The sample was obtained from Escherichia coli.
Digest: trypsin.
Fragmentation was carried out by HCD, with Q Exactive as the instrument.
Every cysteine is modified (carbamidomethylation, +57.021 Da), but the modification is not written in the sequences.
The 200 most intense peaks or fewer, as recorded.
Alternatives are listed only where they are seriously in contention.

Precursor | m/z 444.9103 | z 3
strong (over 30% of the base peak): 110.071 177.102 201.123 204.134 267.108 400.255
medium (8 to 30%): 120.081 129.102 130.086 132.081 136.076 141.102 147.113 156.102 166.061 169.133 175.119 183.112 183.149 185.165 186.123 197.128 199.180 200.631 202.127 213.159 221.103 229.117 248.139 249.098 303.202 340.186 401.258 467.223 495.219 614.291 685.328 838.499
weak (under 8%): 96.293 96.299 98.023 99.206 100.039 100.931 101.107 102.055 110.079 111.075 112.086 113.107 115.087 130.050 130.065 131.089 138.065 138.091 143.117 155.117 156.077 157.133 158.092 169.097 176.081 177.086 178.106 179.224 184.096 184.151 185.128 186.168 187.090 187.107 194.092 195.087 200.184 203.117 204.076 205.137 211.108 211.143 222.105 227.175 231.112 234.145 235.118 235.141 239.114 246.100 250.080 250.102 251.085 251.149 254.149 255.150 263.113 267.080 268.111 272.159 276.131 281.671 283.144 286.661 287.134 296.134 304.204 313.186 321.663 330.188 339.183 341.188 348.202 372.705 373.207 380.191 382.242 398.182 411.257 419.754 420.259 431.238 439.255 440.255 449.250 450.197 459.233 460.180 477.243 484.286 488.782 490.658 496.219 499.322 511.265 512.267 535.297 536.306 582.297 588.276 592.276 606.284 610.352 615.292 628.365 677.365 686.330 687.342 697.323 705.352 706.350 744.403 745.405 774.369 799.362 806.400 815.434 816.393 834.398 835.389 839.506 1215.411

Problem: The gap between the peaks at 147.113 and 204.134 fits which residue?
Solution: A gap of 57.021 fits glycine (G), residue mass 57.021.

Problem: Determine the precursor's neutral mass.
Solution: Take the m/z, subtract 1.00728, multiply what remains by 3, and you get 1331.709 Da.

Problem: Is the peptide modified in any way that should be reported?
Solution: No modification to report.

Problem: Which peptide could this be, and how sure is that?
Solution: DLEHPIEVPVGK
How sure: near certain, 99%
Could also be: none in contention

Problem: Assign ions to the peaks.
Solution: y(1) +K (147.113), y(2) +G (204.134), y(3) +V (303.202), y(4) +P (400.255), y(4)++ (200.631), y(5) +V (499.322), y(6) +E (628.365), y(8) +PI (838.499), y(8)++ (419.754), b(2) +DL (229.117), b(4) +EH (495.219), b(5) +P (592.276), b(6) +I (705.352), b(7) +E (834.398), y(1)-H2O (129.102), y(1)-NH3 (130.086), y(2)-H2O (186.123), y(2)-NH3 (187.107), y(4)-H2O (382.242), y(6)-H2O (610.352), b(2)-H2O (211.108), b(7)-H2O (816.393), a(2) (201.123), a(4) (467.223), a(6) (677.365), a(7) (806.400), PVG internal (254.149), PIE internal (340.186), HPI internal (348.202), LEH internal (380.191), PIEV internal (439.255), LEHP internal (477.243), PIEVP internal (536.306), imm K (101.107), imm E (102.055), imm H (110.071), imm H isotope (111.075), y(1)-NH3 isotope (131.089), a(2) isotope (202.127), y(2) isotope (205.137), PVG internal isotope (255.150), y(3) isotope (304.204), PIE internal isotope (341.188), y(4) isotope (401.258), y(8)++ isotope (420.259), PIEV internal isotope (440.255), b(4) isotope (496.219), b(6) isotope (706.350), y(8) isotope (839.506)

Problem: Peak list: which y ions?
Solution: y1, y2, y3, y4, y5, y6 and y8.